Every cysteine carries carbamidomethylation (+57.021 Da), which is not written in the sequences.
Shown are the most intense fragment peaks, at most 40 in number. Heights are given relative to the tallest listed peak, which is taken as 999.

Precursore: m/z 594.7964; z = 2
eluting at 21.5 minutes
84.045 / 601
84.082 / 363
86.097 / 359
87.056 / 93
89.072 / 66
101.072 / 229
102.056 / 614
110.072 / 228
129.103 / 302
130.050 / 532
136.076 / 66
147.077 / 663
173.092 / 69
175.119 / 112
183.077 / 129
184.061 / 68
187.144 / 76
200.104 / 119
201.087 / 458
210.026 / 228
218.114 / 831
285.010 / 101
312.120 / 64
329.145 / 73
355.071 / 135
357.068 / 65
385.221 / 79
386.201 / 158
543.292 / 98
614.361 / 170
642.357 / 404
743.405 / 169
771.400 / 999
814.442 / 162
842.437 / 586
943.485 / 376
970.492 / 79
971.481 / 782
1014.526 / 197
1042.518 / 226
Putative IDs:
1. RVEASVEAQ[+0.9840]AQ - very strong
Calculated mass: 1187.5782 Da; Mass error: +0.0 ppm; Share of listed intensity explained: 77%; Cleavages seen: 7 of 10; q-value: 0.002; Precursor neutral mass: 1187.578 Da; Stretches of unproven order: R1-E3, A4-S5
Matched peaks:
Imm-E-H2O	84.045
Imm-Q	101.072
Imm-E	102.056
y1-NH3	130.050
y1	147.077
y2-H2O	200.104
y2-NH3	201.087
y2	218.114
y3-H2O	329.145
b3	385.221
b7^2	386.201
b5	543.292
a6	614.361
b6	642.357
a7	743.405
b7	771.400
a8	814.442
b8	842.437
a9	943.485
b9	971.481
a10	1014.526
b10	1042.518

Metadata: Proteolytic enzyme: trypsin. Instrument = Q Exactive HF; fragmentation = HCD.